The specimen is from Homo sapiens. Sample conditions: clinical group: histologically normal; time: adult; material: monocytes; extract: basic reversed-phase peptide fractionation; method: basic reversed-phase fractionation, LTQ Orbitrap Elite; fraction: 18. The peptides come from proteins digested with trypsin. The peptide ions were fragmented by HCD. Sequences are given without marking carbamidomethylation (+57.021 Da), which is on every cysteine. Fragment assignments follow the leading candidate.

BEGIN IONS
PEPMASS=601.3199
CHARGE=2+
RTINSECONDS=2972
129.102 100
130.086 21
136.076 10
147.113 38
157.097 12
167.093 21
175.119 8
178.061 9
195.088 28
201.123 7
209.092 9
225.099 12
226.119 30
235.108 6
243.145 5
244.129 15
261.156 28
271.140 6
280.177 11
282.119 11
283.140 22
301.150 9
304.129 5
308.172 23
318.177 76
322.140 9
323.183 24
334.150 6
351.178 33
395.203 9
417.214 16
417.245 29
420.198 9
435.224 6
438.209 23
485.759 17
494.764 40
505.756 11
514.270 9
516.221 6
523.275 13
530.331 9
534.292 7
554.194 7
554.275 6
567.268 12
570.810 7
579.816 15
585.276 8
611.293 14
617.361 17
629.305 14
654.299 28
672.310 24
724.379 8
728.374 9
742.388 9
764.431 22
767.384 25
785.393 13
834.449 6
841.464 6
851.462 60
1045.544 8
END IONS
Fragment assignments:
147.113 → y1
261.156 → y2
318.177 → y3
417.245 → y4
530.331 → y5
617.361 → y6
764.431 → y7
851.462 → y8
494.764 → y9^2+
1045.544 → y10
523.275 → y10^2+
157.097 → b1
351.178 → b3
438.209 → b4
585.276 → b5
672.310 → b6
785.393 → b7
130.086 → y1-NH3
243.145 → y2-H2O
244.129 → y2-NH3
301.150 → y3-NH3
485.759 → y9-H2O^2+
514.270 → y10-H2O^2+
420.198 → b4-H2O
567.268 → b5-H2O
654.299 → b6-H2O
767.384 → b7-H2O
129.102 → a1
323.183 → a3
167.093 → internal GH-CO
195.088 → internal GH
201.123 → internal SL
225.099 → internal HS
235.108 → internal SF
271.140 → internal VGN
282.119 → internal GHS
304.129 → internal SFS-H2O
322.140 → internal SFS
435.224 → internal SFSL
Candidates, best first:
- [+43.0058]-LGHSFSLVGNK (confidence 99%)
Precursor error: +0.1 ppm; Share of listed intensity explained: 75%; Bond coverage: 10 of 10; Observed mass: 1200.625 Da